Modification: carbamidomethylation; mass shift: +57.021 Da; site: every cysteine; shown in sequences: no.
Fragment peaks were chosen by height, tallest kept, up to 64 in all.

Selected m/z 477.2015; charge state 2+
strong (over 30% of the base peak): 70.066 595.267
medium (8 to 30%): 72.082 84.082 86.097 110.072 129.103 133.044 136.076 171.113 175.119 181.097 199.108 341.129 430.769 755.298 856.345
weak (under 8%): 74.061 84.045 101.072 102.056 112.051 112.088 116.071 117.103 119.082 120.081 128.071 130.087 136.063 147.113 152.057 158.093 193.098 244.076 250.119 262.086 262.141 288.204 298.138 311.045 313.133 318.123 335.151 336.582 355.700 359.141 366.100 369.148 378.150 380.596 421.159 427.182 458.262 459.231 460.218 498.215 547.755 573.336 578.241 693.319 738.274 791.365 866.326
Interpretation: PTCPYCR 99%
Modified residues: only the fixed ones; Chemical formula: C39H60N12O12S2; Theoretical neutral mass: 952.3895 Da; Share of listed intensity explained: 65%; Protein match: Glutaredoxin-1 (GLRX, P35754); Residues: 21-27; Taxon: Homo sapiens; Residues whose order the peaks leave open: none
Marked peaks: [(70.066, "imm(P)"), (595.267, "y4"), (171.113, "a2"), (136.076, "imm(Y)"), (755.298, "y5"), (133.044, "imm(C(cam))"), (175.119, "y1"), (856.345, "y6"), (199.108, "b2"), (341.129, "b3-H2O"), (181.097, "b2-H2O"), (112.088, "imm(R-NH3)"), (378.150, "y5²⁺"), (298.138, "y4²⁺"), (498.215, "y3"), (578.241, "y4-NH3"), (318.123, "y2-NH3"), (158.093, "y1-NH3"), (421.159, "internal CPY"), (262.086, "internal TC"), (74.061, "imm(T)"), (335.151, "y2"), (738.274, "y5-NH3"), (244.076, "internal TC-H2O"), (359.141, "b3")]

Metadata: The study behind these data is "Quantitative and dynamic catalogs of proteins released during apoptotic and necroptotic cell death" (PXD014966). The sample material stems from Homo sapiens. Digest: trypsin. The technique used to fragment the peptides was HCD.